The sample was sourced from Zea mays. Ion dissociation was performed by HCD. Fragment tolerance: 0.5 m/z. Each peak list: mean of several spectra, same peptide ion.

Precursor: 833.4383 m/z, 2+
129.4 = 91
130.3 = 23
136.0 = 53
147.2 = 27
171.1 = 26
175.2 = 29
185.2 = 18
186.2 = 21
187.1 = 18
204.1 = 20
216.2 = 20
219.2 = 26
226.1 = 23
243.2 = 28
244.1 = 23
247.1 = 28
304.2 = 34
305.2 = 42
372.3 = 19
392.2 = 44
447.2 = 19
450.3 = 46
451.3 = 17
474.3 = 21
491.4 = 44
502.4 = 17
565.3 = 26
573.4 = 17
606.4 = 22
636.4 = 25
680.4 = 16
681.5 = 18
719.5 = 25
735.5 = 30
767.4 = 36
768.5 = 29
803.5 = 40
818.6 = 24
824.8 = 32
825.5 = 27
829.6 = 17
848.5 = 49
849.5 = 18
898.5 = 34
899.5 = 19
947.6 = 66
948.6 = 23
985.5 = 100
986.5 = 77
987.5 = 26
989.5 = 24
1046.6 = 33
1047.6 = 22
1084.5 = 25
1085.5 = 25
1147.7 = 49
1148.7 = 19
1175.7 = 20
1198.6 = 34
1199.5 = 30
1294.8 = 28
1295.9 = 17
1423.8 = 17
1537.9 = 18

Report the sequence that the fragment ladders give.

In neutral form, the 2+ precursor at m/z 833.4383 has a mass of 1664.862 Da.

y-ion ladder, read starting at the C-terminus, from H2O plus a proton (19.018):
y1 147.2: +128.2 = K/Q
y2 204.1: +56.9 = G
y3 305.2: +101.1 = T
y4 392.2: +87.0 = S
y5 491.4: +99.2 = V
y6 606.4: +115.0 = D
y7 735.5: +129.1 = E
y8 848.5: +113.0 = L/I
y9 947.6: +99.1 = V
y10 1046.6: +99.0 = V
y11 1147.7: +101.1 = T
y12 1294.8: +147.1 = F
y13 1423.8: +129.0 = E
y14 1537.9: +114.1 = N
From the end of the y ladder to the whole peptide (MH+): 128.0 = K/Q

b ladder, starting at 1.007 for a proton, read from the N-terminus:
b2 243.2: +242.2 = a mass that would fit E + L/I, or K/Q + N
b3 372.3: +129.1 = E
b 719.5: +347.2 = an open gap
b 818.6: +99.1 = V
b 1175.7: +357.1 = an open gap

The matched sequence, KNEFTVVLEDVSTGK, has a theoretical mass of 1664.862 Da. The steps do not tell L from I or K from Q, so the letters chosen there are not shown by the ladders.

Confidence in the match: 99%
Fragment assignments: 147.2 = y1+ | 204.1 = y2+ | 305.2 = y3+ | 392.2 = y4+ | 491.4 = y5+ | 606.4 = y6+ | 735.5 = y7+ | 848.5 = y8+ | 947.6 = y9+ | 1046.6 = y10+ | 1147.7 = y11+ | 1294.8 = y12+ | 1423.8 = y13+ | 1537.9 = y14+ | 243.2 = b2+ | 372.3 = b3+ | 719.5 = b6+ | 818.6 = b7+ | 1175.7 = b10+ | 681.5 = b12++ | 186.2 = y2-H2O+ | 226.1 = b2-NH3+ | 502.4 = b4-NH3+ | 474.3 = y5-NH3+ or y9++ | 824.8 = precursor-H2O++ | 849.5 = y8+ M+1 | 948.6 = y9+ M+1 | 1047.6 = y10+ M+1 | 1148.7 = y11+ M+1 | 1295.9 = y12+ M+1